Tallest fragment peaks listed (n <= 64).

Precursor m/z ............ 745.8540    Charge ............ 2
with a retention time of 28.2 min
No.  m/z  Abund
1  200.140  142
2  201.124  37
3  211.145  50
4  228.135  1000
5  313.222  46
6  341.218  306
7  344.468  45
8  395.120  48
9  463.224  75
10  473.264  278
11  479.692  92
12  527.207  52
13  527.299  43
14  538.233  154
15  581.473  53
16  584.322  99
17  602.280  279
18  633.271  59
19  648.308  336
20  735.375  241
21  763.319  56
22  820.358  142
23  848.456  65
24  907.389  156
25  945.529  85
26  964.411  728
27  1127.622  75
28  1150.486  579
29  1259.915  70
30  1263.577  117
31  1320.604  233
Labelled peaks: a2+ 200.140 | b2+ 228.135 | a3+ 313.222 | b3+ 341.218 | y4+ 463.224 | b4+ 527.299 | b5+ 584.322 | y6+ 648.308 | y8+ 820.358 | y9+ 907.389 | y10+ 964.411 | y11+ 1150.486 | y12+ 1263.577 | y13+ 1320.604
Top candidate: (+57.02)-IGLWGSGDGQSNSR - 0.85
Mods: carbamidomethylation on the N-terminus | Explained intensity: 70% | Backbone bonds with an ion: 8 of 13 | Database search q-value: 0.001 | Protein match: Malic enzyme (LOC113518815, A0A6J1WUN0) | Residues: 74-87 | Protein's organism: Galleria mellonella | Measured neutral mass: 1489.693 Da

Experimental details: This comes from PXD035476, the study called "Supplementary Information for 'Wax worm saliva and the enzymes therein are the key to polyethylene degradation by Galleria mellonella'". Source species: Galleria mellonella. Sample conditions: material: saliva; time: larva; medium: beeswax. The digest was prepared with trypsin. Recorded on Q Exactive HF.